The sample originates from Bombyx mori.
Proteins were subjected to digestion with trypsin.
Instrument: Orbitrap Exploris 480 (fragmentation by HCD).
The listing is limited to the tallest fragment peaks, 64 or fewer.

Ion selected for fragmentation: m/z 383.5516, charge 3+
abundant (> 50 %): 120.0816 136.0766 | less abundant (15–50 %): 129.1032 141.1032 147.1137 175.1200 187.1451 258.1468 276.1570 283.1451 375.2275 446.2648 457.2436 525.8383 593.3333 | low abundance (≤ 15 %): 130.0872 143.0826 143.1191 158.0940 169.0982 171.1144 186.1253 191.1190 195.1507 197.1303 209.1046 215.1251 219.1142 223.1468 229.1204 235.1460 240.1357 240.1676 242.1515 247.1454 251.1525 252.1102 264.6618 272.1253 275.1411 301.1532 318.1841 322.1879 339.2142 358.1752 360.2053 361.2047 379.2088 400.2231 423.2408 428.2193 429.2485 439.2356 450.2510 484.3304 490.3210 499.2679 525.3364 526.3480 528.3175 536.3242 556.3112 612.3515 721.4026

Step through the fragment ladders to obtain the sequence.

The neutral mass is 1147.633 Da for the 3+ precursor at m/z 383.5516.

Beginning at water plus a proton (19.018), read the y ions from the C-terminus:
y1 147.1137: +128.0959 = K
y2 276.1570: +129.0433 = E
y3 375.2275: +99.0705 = V
y4 446.2648: +71.0373 = A
y5 593.3333: +147.0685 = F
Subtracting the last y ion from MH+: 555.31 = a gap that this step does not resolve

Reading the b ions from the N-terminus, with a proton (1.007) as the start:
b2 186.1253: +185.1180 = a mass that would fit G + K
b3 301.1532: +115.0279 = D
b4 358.1752: +57.0220 = G
b5 457.2436: +99.0684 = V
b6 556.3112: +99.0676 = V

Reading, N- to C-terminus: [185.1180]DGVVFAVEK (unresolved stretches are given as masses).

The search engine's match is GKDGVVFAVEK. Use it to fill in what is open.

Gap 185.1180 -> GK (185.116)
Whole peptide: calculated 1147.624 Da, measured 1147.633.

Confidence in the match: confident, 99%
Ions assigned:
120.08  F immonium
129.10  y1-H2O
130.09  y1-NH3
143.12  int AV-CO
147.11  y1
169.10  b2-NH3
171.11  int AV
186.13  b2
191.12  int FA-CO
215.13  y4-NH3++
219.11  int FA
229.12  int VE
247.15  int VF
258.15  y2-H2O
272.13  int DGV
276.16  y2
283.15  b3-H2O
301.15  b3
318.18  int VFA
358.18  b4
375.23  y3
400.22  int KDGV
429.25  a5
439.24  b5-H2O
446.26  y4
457.24  b5
528.32  a6
556.31  b6
593.33  y5